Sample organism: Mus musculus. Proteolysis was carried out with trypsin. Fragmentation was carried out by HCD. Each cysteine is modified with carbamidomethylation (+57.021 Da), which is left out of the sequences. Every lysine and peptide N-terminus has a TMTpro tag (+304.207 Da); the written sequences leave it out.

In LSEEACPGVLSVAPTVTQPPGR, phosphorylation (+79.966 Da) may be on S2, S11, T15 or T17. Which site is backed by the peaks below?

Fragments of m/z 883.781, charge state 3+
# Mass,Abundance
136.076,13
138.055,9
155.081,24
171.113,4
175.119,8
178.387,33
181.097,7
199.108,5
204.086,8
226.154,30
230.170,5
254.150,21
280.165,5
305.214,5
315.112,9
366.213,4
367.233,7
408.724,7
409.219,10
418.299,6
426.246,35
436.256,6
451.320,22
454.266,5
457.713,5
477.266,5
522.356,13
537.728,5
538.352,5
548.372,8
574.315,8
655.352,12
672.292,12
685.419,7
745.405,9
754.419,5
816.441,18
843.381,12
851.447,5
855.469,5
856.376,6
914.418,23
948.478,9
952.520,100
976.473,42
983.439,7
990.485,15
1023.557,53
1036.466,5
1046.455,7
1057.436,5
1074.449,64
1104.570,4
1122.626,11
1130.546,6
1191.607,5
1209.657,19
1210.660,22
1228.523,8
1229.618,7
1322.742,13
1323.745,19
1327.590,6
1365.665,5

The signal assigned to b5 at 914.418, b6 at 1074.449 and y12 at 1209.657 is compatible with S2 and not with S11. With the modification on S2 there is a fit to y9 at 952.520, y10 at 1023.557 and b6 at 1074.449; with it on T15 there is not. Putting the modification on S2 matches y9 at 952.520, y10 at 1023.557 and b6 at 1074.449; putting it on T17 does not. S2 carries the modification: LS(ph)EEACPGVLSVAPTVTQPPGR.

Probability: 99%
Fragment assignments:
y1 175.119
y4 426.246
y6 655.352
y7 754.419
y8 855.469
y9 952.520
y10 1023.557
y11 1122.626
y12 1209.657
y13 1322.742
b1 418.299
b4 843.381
b5 914.418
b6 1074.449
b8 1228.523
b9 1327.590
y4-NH3 409.219
b4-H3PO4 745.405
b5-H3PO4 816.441
b6-H3PO4 976.473
b8-H3PO4 1130.546
b9-H3PO4 1229.618
a6 1046.455
int. PG 155.081
int. VA 171.113
int. PT-H2O 181.097
int. PT 199.108
int. PGV 254.150
int. CPG 315.112
int. PGVL 367.233
int. PGVLS 454.266
cleaved tag 305.214
y12 M+1 1210.660
y13 M+1 1323.745